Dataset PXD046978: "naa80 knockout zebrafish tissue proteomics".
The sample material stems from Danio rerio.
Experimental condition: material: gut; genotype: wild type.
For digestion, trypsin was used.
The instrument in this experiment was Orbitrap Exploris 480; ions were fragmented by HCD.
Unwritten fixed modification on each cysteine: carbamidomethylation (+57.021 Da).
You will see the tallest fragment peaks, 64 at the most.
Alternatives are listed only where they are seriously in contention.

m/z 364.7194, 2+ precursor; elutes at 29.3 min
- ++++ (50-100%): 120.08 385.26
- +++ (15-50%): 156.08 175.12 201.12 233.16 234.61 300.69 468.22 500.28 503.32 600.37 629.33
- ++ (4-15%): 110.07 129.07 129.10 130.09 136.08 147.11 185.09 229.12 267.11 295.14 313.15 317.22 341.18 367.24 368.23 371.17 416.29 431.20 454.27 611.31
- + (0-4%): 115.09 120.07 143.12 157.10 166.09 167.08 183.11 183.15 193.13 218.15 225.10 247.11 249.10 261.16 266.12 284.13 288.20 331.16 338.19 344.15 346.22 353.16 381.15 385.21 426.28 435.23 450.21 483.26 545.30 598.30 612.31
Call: GAPSVGIK [very strong]
Chemical formula: C32H57N9O10; Monoisotopic mass: 727.4228 Da; Intensity explained: 21%; Bonds covered: 5 of 7; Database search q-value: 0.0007; Termini: one end was not made by the enzyme; Order not shown by the fragments: G1-A2, G6-I7
Peaks accounted for:
129.07,b2
129.10,y1-H2O
130.09,y1-NH3
147.11,y1
295.14,b4-H2O
300.69,y6²⁺
313.15,b4
317.22,y3
416.29,y4
503.32,y5
600.37,y6